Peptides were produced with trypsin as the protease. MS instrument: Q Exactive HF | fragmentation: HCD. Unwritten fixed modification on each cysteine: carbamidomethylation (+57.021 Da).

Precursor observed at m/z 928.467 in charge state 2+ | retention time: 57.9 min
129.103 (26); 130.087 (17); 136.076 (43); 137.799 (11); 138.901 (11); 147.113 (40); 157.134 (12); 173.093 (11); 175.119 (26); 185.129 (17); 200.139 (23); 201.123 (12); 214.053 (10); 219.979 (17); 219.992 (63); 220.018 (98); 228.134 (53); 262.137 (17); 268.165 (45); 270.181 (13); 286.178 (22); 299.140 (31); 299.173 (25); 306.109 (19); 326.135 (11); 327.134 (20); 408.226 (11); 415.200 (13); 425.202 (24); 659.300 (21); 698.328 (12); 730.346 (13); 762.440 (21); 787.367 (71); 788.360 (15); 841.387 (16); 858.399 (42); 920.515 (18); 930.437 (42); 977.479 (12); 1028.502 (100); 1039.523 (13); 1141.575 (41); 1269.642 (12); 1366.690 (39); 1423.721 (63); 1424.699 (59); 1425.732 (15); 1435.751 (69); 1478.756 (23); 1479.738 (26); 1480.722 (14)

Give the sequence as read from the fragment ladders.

Precursor neutral mass is 1854.919 Da (m/z 928.467, charge state 2+).

In the y series, reading runs from the C-terminus and begins at water plus a proton (19.018):
y1 147.113: +128.095 = K
y2 262.137: +115.024 = D
y3 425.202: +163.065 = Y
y5 659.300: +234.098 = possibly A + Y, or F + S, or H + P
y6 730.346: +71.046 = A
y7 787.367: +57.021 = G
y8 858.399: +71.032 = A
y10 1028.502: +170.103 = possibly A + V, or G + L/I
y11 1141.575: +113.073 = L/I
y12 1269.642: +128.067 = Q
y13 1366.690: +97.048 = P
y14 1423.721: +57.031 = G
From the last y ion to the whole peptide (MH+): 432.21 = residues left unassigned

b series, reading in from the N-terminus, initial value a proton (1.007):
b2 185.129: +184.122 = possibly A + L/I
b3 286.178: +101.049 = T

b 286.178 plus y 1423.721 differs from the neutral mass plus two protons by 147.03 = M(+15.99)

Combined: <gap 184.122>TM(+15.99)GPQL<gap 170.103>AGA<gap 234.098>YDK. These steps give only the mass of each gap. Each L may be isoleucine.

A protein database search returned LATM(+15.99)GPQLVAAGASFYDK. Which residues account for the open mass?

- LA: calculated 184.121, observed 184.122
- VA: calculated 170.106, observed 170.103
- SF: calculated 234.100, observed 234.098
Calculated mass 1854.919 Da; observed 1854.919 Da.

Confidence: 0.99
Assignments:
129.103 y1-H2O
130.087 y1-NH3
136.076 imm(Y)
147.113 y1
157.134 a2
173.093 int AT
185.129 b2
262.137 y2
268.165 b3-H2O
286.178 b3
299.173 int VAAG
306.109 int TM(+15.99)G
415.200 b4-H2O
425.202 y3
659.300 y5
698.328 b7-NH3
730.346 y6
787.367 y7
841.387 y8-NH3
858.399 y8
1028.502 y10
1141.575 y11
1269.642 y12
1366.690 y13
1423.721 y14